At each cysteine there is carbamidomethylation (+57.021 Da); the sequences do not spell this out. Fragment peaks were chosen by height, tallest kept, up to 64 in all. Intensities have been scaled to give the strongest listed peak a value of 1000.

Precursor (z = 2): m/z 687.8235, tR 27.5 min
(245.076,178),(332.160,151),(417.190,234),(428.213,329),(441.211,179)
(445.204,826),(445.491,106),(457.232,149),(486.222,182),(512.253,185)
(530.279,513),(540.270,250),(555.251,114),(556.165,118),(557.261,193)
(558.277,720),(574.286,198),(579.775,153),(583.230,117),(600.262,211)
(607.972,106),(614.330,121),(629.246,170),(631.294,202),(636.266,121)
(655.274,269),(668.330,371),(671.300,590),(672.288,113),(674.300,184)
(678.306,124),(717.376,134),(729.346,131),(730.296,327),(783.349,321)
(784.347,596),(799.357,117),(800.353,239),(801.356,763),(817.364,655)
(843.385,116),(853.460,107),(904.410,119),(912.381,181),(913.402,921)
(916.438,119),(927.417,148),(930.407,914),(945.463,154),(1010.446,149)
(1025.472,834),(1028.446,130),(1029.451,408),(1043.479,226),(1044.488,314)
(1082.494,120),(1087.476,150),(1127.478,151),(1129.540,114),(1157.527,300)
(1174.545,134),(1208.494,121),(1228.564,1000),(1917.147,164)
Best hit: TVDEIQDELNAQ
Conf.: 0.99
Modified residues: none
Molecular formula: C56H91N15O25
Calculated monoisotopic mass: 1373.6311 Da
Mass error: +1.0 ppm
Matched intensity: 58%
Bonds covered: 7 of 11
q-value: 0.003
Precursor neutral mass: 1373.632 Da
Marked peaks:
332.16  y3 +NAQ
574.29  y5 +EL
817.36  y7 +QD
1174.55  y10 +DEI
558.28  b5
801.36  b7 +QD
930.41  b8 +E
1043.48  b9 +L
1157.53  b10 +N
1228.56  b11 +A
428.21  y4-NH3
557.26  y5-NH3
671.30  y6-H2O
672.29  y6-NH3
799.36  y7-H2O
800.35  y7-NH3
540.27  b5-H2O
668.33  b6-H2O
783.35  b7-H2O
784.35  b7-NH3
912.38  b8-H2O
1025.47  b9-H2O
530.28  a5
1129.54  a10
245.08  int(DE)
457.23  int(VDEI)
486.22  int(DEIQ)

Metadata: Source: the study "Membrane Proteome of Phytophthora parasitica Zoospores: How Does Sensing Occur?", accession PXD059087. Sample from Phytophthora nicotianae. Recorded for this sample: material: zoospore cell body membrane fraction; time: zoospore stage; medium: V8 liquid medium, then 2% water agar for 7 days, zoospores released in water; extract: membrane-enriched (Mem-PER), SDS-PAGE gel band in-gel tryptic digest. The sample was digested using trypsin. These spectra were measured on timsTOF Pro.